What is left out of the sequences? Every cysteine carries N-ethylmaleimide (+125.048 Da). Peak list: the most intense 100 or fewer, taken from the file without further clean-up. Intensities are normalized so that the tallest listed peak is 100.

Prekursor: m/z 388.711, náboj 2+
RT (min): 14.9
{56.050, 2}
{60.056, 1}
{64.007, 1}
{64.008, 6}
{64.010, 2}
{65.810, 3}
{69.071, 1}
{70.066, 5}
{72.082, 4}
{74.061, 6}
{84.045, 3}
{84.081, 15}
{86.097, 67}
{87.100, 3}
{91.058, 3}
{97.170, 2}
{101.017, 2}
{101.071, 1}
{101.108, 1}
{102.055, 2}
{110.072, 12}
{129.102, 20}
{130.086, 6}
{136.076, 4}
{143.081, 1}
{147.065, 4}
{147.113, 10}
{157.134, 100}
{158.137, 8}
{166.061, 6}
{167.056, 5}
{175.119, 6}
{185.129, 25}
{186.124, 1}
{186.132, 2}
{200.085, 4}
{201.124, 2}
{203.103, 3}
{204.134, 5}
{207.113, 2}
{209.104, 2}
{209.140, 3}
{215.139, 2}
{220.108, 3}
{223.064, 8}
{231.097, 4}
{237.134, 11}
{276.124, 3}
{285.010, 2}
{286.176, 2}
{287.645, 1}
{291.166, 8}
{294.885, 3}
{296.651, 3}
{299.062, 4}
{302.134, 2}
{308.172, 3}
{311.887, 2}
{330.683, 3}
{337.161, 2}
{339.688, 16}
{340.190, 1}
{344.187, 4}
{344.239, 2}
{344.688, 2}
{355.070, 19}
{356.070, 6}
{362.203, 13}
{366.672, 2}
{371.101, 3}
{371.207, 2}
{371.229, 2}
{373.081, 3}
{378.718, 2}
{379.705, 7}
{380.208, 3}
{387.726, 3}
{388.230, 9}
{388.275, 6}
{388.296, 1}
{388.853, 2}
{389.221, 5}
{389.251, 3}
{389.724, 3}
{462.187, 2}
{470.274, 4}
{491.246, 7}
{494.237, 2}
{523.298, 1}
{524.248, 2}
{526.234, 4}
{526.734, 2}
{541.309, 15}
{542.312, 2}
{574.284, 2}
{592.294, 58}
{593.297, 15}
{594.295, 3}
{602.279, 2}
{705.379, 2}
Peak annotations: y1 +K 147.113, y2 +G 204.134, y3 +S 291.166, y4 +A 362.203, y5 +E 491.246, y6 +T 592.294, y6(2+) 296.651, y7 +I 705.379, b2 +AI 185.129, b3 +T 286.176, y1-H2O 129.102, y1-NH3 130.086, y2-H2O 186.124, y6-H2O 574.284, y6-H2O(2+) 287.645, a2 157.134, precursor-H2O(2+) 379.705, internal TE-CO 203.103, internal IT 215.139, internal TE 231.097, internal TEA 302.134, immonium T 74.061, immonium E-H2O 84.045, immonium K-NH3 84.081, immonium L/I 86.097, immonium K 101.108, immonium E 102.055, immonium L/I 13C 87.100, a2 13C 158.137, b2 13C 186.132, precursor-H2O(2+) 13C 380.208, y6 13C 593.297, y6 13C2 594.295
Peptide candidates:
- AITEASGK, high, 99%
Mods: none | Elemental formula: C32H57N9O13 | Explained intensity: 61% | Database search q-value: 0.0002 | Stretches of unproven order: none

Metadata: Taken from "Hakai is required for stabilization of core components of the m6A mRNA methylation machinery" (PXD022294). Sample organism: Drosophila melanogaster. Recorded for this sample: strain: S2R+; material: cells; genotype: control knockdown (lacZ dsRNA). The digestion used trypsin. Which instrument and fragmentation? Q Exactive Plus and HCD.